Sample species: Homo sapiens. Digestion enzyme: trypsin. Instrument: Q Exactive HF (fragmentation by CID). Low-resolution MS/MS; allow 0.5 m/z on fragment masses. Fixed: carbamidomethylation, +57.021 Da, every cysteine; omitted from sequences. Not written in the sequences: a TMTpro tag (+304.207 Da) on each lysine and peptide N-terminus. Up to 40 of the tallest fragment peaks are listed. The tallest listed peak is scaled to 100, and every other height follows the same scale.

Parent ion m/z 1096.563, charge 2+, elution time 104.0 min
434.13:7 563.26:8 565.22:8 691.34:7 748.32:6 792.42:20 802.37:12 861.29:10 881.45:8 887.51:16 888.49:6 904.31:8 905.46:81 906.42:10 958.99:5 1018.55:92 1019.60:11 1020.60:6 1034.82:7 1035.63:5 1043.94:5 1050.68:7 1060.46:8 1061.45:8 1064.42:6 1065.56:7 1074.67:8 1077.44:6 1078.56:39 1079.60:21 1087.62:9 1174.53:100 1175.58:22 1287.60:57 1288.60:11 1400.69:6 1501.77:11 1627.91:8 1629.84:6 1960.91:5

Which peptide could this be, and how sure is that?
EEQTILPGDNLITECR 99%

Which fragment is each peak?
b1 434.13, b2 563.26, y4 565.22, b3 691.34, b4 792.42, b5-H2O 887.51, y7 or b5 905.46, b6 1018.55, b6 isotope 1019.60, y9-NH3 1060.46, y9 1077.44, y10 1174.53, y10 isotope 1175.58, y11 1287.60, y11 isotope 1288.60, y12 1400.69, y13 1501.77, b12 1627.91, y14 1629.84

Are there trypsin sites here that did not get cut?
None were missed.

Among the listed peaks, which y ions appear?
y4, y9, y10, y11, y12, y13 and y14.

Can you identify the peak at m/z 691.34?
The signal at m/z 691.34 is annotated b3: the first 3 residues (EEQ), charge 1+.

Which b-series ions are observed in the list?
b1, b2, b3, b4, b6 and b12.